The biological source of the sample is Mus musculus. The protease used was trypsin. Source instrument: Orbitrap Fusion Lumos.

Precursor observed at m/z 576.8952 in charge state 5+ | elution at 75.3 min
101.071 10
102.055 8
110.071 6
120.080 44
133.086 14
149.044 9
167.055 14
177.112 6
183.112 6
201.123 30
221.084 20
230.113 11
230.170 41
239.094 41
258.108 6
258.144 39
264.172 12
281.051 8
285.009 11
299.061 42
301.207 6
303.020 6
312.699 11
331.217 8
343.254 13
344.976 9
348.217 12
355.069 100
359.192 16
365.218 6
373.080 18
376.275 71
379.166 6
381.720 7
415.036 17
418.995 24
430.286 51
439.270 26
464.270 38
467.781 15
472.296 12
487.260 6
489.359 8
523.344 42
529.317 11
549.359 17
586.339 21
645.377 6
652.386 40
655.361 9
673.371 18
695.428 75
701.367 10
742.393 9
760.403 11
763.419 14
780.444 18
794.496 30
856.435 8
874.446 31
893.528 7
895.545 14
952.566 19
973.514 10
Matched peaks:
  101.071 Q immonium
  102.055 E immonium
  120.080 F immonium
  230.170 intact tag
  343.254 b1
  376.275 y1
  381.720 y4-H2O^2
  472.296 b2
  523.344 y2
  529.317 b3
  586.339 b4
  645.377 a5
  652.386 y3
  655.361 b5-H2O
  673.371 b5
  742.393 b6-H2O
  760.403 b6
  763.419 y4-NH3
  780.444 y4
  856.435 b7-H2O
  874.446 b7
  893.528 y5
  973.514 b8
Suggested sequence: (+229.16)-IEGGSSNVFSM(+15.99)FEQTQIQEFK(+229.16) (confident, 99%)
Elemental formula: C122[13C]8H200N28[15N]2O41S
Bond coverage: 13 of 20
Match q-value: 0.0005
Measured neutral mass: 2879.440 Da